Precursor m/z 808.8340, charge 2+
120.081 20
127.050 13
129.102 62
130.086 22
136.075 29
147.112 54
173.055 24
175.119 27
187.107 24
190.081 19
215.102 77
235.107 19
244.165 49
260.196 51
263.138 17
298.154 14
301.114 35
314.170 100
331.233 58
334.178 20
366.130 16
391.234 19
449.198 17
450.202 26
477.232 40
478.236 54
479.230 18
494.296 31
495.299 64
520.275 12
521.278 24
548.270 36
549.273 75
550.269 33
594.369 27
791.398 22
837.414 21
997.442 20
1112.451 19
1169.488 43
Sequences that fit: {"GDQFGN[Deamidated]C[Carbamidomethyl]GSSSQFPK": "99%"}
PTMs: deamidation on N6 and carbamidomethylation on C7
Matched intensity: 29%
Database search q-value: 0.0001
Protein match: Disintegrin and metalloproteinase domain-containing protein 1b (Adam1b, Q8R534)
Observed mass: 1615.653 Da
Order taken from the database: G1-D2, G8-Q12
Fragment assignments: 120.081 immonium F | 129.102 y1-H2O+ | 130.086 y1-NH3+ | 147.112 y1+ | 173.055 b2+ | 244.165 y2+ | 301.114 b3+ | 391.234 y3+ | 837.414 y8+ | 997.442 y9+ | 1112.451 y10+ | 1169.488 y11+

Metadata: Species of origin: Mus musculus. Sample details: material: male germ cells; time: round spermatids; fraction: fraction 1. Peptides were produced with trypsin as the protease. Fragmentation: HCD; instrument: Q Exactive HF.